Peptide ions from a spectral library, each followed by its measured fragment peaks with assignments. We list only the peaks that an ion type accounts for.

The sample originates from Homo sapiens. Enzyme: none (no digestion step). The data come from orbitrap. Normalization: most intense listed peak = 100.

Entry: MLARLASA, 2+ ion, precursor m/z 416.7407
701.432 [72] [y7]
656.394 [16] [b6]
628.399 [9] [a6]
588.349 [100] [y6]
517.310 [8] [y5]
499.299 [5] [y5-H2O]
472.274 [5] [b4]
245.132 [8] [b2]
217.138 [70] [a2]
177.088 [18] [y2]
Confidence: 99%

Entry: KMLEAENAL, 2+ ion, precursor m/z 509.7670
887.425 [6] [b8]
816.390 [16] [b7]
799.374 [9] [b7-NH3]
702.354 [15] [b6]
629.290 [4] [y6-NH3]
573.309 [14] [b5]
555.294 [6] [b5-H2O]
502.270 [8] [b4]
444.222 [6] [b8 2+]
373.226 [6] [b3]
356.196 [12] [b3-NH3]
315.131 [4] [int(AEN)]
203.139 [9] [y2]
132.102 [42] [y1]
102.056 [13] [Imm-E]
101.108 [9] [a1]
87.056 [13] [Imm-N]
86.097 [76] [Imm-L/I]
84.082 [100] [Imm-K-NH3]
84.045 [6] [Imm-E-H2O]
Confidence: 90%
Alternative assignments: KLMEAENAL (10%)

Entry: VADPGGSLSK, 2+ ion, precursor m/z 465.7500
760.383 [8] [y8]
645.362 [89] [y7]
627.349 [7] [y7-H2O]
548.305 [23] [y6]
499.251 [5] [int(PGGSLS)]
491.284 [6] [y5]
434.263 [3] [y4]
412.220 [7] [int(PGGSL)]
380.696 [4] [y8 2+]
347.230 [5] [y3]
323.183 [35] [y7 2+]
299.136 [5] [int(PGGS)]
286.141 [16] [b3]
234.146 [8] [y2]
213.088 [3] [int(DP)]
212.104 [2] [int(PGG)]
201.123 [2] [int(SL)]
187.072 [2] [int(AD)]
185.092 [6] [int(DP-CO)]
171.113 [42] [b2]
147.113 [5] [y1]
143.118 [49] [a2]
130.087 [3] [y1-NH3]
129.103 [26] [y1-H2O]
88.040 [2] [Imm-D]
86.097 [14] [Imm-L/I]
84.082 [17] [Imm-K-NH3]
72.082 [100] [Imm-V]
Confidence: 99%

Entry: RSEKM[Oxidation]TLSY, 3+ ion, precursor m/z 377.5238
648.313 [6] [b5]
584.314 [4] [b5-CH4SO]
501.279 [9] [b4]
422.722 [4] [b7-H2O 2+]
375.186 [10] [b6 2+]
373.184 [13] [b3]
366.180 [11] [b6-H2O 2+]
269.114 [15] [y2]
251.104 [3] [y2-H2O]
182.082 [65] [y1]
136.076 [100] [Imm-Y]
86.097 [41] [Imm-L/I]
84.081 [10] [Imm-K-NH3]
84.044 [4] [Imm-E-H2O]
Confidence: 99%

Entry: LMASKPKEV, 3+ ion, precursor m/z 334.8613
758.446 [16] [y7]
687.407 [13] [y6]
600.374 [9] [y5]
582.363 [2] [y5-H2O]
472.277 [50] [y4]
454.267 [3] [y4-H2O]
445.248 [7] [y8 2+]
379.725 [12] [y7 2+]
375.226 [6] [y3]
344.206 [4] [y6 2+]
292.175 [3] [y5-NH3 2+]
245.133 [3] [b2]
236.643 [3] [y4 2+]
229.119 [10] [y2-H2O]
226.156 [40] [int(KP)]
216.135 [13] [int(SK)]
203.085 [10] [int(MA)]
175.091 [25] [int(MA-CO)]
159.077 [3] [int(AS)]
131.082 [5] [int(AS-CO)]
118.087 [9] [y1]
104.054 [39] [Imm-M]
102.056 [3] [Imm-E]
86.097 [100] [Imm-L/I]
84.082 [11] [Imm-K-NH3]
84.045 [3] [Imm-E-H2O]
72.082 [25] [Imm-V]
70.065 [11] [Imm-P]
Confidence: 99%

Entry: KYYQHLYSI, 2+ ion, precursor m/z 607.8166
1086.528 [7] [y8]
996.495 [6] [b7]
923.458 [5] [y7]
833.432 [27] [b6]
816.403 [6] [b6-NH3]
805.441 [10] [a6]
720.348 [62] [b5]
703.318 [11] [b5-NH3]
692.354 [7] [a5]
632.342 [9] [y5]
598.808 [8] [parent-H2O 2+]
592.255 [8] [int(YYQH)]
583.294 [5] [b4]
566.266 [9] [b4-NH3]
542.272 [16] [b8 2+]
533.263 [5] [b8-H2O 2+]
498.752 [5] [b7 2+]
429.188 [15] [int(YQH)]
417.220 [21] [b6 2+]
414.216 [5] [int(HLY)]
408.708 [7] [b6-NH3 2+]
379.209 [6] [int(QHL)]
364.188 [5] [y3-H2O]
360.678 [37] [b5 2+]
352.164 [11] [b5-NH3 2+]
292.132 [5] [int(YQ)]
277.156 [6] [int(LY)]
266.126 [5] [int(QH)]
251.150 [16] [int(HL)]
251.104 [16] [int(YS)]
249.160 [8] [int(LY-CO)]
223.156 [6] [int(HL-CO)]
223.108 [14] [int(YS-CO)]
219.134 [31] [y2]
136.076 [62] [Imm-Y]
132.102 [14] [y1]
110.072 [40] [Imm-H]
101.108 [5] [a1]
86.097 [65] [Imm-L/I]
84.081 [100] [Imm-K-NH3]
Confidence: 99%